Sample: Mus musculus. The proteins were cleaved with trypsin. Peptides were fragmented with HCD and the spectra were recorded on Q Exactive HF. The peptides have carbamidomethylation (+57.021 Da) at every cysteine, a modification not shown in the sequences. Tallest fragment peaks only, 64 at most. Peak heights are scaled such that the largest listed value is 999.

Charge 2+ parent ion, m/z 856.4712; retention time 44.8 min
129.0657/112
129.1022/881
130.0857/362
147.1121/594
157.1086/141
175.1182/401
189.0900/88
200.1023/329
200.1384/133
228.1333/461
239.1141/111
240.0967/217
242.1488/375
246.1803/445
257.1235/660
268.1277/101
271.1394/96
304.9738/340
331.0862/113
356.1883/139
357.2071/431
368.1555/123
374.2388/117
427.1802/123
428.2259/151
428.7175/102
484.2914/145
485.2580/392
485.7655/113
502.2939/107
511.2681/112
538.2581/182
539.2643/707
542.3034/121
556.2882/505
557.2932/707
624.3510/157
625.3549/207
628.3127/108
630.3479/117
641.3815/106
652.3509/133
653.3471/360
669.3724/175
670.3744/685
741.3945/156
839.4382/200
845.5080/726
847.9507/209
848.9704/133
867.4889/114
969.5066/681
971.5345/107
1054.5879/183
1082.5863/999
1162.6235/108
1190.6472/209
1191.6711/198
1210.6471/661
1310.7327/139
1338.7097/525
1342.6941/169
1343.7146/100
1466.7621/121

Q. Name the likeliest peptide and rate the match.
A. RQSQQLDLLQQQVK (0.99)

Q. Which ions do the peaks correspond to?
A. 147.1121 y1 +K | 246.1803 y2 +V | 374.2388 y3 +Q | 502.2939 y4 +Q | 630.3479 y5 +Q | 971.5345 y8 +DLL | 628.3127 b5 | 741.3945 b6 +L | 428.7175 b7^2 +D | 969.5066 b8 +L | 485.2580 b8^2 | 1082.5863 b9 +L | 1210.6471 b10 +Q | 1338.7097 b11 +Q | 1466.7621 b12 +Q | 129.1022 y1-18 | 130.0857 y1-17 | 357.2071 y3-17 | 1054.5879 a9 | 847.9507 precursor-17^2 | 356.1883 int(QQV)

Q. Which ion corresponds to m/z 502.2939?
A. m/z 502.2939, ion y4, the last 4 residues (QQVK), charge 1+.

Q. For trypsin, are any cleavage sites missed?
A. Cleavage did not occur after R1; the total is 1.

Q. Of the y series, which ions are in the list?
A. y1, y2, y3, y4, y5 and y8.

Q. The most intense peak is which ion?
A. It is b9 at m/z 1082.5863: the first 9 residues (RQSQQLDLL), charge 1+.